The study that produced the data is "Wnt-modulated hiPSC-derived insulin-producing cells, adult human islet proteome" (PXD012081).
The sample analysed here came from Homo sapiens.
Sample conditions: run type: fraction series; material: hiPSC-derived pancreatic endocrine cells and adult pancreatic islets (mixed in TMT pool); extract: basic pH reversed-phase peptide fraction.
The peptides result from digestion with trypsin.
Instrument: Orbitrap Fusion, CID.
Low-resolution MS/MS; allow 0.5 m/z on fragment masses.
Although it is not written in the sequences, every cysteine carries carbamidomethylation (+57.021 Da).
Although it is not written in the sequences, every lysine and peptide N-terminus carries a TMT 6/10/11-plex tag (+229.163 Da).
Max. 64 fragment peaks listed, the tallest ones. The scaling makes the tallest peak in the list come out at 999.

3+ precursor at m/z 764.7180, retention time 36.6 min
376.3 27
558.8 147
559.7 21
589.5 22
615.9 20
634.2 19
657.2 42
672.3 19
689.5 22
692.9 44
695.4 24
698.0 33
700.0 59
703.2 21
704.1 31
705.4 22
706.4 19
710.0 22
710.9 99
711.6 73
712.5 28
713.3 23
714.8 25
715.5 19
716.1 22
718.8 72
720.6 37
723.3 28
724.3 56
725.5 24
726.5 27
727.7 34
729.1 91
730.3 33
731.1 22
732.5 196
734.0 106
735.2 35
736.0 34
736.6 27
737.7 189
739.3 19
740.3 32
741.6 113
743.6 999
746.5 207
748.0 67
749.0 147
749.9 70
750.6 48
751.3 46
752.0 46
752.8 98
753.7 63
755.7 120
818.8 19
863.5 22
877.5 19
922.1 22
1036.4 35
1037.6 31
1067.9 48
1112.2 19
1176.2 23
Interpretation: DELKGDNM(ox)YSCEK
Estimated confidence: 85%
PTMs: oxidation on M8 | Chemical formula: C88[13C]12H161N20[15N]3O33S2 | Precursor error: -2.6 ppm | Share of listed intensity explained: 5% | Bonds covered: 4 of 12 | From protein: Ubiquitin carboxyl-terminal hydrolase 33 (USP33, Q8TEY7) | Position in protein: 580-592 | Observed mass: 2291.132 Da
Assignments: y1 at 376.3, b6^2 at 558.8, b7^2 at 615.9, b8^2 at 689.5